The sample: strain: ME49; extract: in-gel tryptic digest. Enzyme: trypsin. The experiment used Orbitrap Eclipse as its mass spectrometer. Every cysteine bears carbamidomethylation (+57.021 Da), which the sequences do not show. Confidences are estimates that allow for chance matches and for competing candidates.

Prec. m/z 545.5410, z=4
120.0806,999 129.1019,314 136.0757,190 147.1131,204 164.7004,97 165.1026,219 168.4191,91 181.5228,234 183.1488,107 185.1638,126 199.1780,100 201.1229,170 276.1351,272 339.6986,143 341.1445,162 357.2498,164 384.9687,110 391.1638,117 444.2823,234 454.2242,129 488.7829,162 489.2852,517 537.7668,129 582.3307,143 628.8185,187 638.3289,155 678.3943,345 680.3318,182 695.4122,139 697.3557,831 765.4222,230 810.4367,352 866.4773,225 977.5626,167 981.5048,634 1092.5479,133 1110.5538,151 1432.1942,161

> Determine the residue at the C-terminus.
It is lysine (K).

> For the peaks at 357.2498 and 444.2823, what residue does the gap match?
The gap is 87.0325, which matches serine (S), residue mass 87.0320.

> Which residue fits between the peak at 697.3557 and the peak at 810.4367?
The residue matching the gap of 113.0810 is leucine or isoleucine (L/I), residue mass 113.0841.

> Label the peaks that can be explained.
120.0806 → imm(F)
129.1019 → y1-H2O
147.1131 → y1
201.1229 → a2
276.1351 → internal-FQ
339.6986 → y6++
341.1445 → internal-PEN
357.2498 → y3
391.1638 → internal-FQD
444.2823 → y4
628.8185 → y11++
678.3943 → y6
680.3318 → b6-NH3
697.3557 → b6
765.4222 → y7
810.4367 → b7
866.4773 → y8
981.5048 → y9

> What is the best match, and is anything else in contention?
1. DLKPENILFQDTSPHSPIK: 0.99

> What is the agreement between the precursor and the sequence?
The mass error is +1.3 ppm, as the calculated m/z is 545.5403.

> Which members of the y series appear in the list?
y1, y3, y4, y6, y7, y8, y9 and y11.

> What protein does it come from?
non-specific serine/threonine protein kinase (CDPK6, S8EQY1), residues 1162 to 1180.

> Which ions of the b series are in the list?
b6 and b7.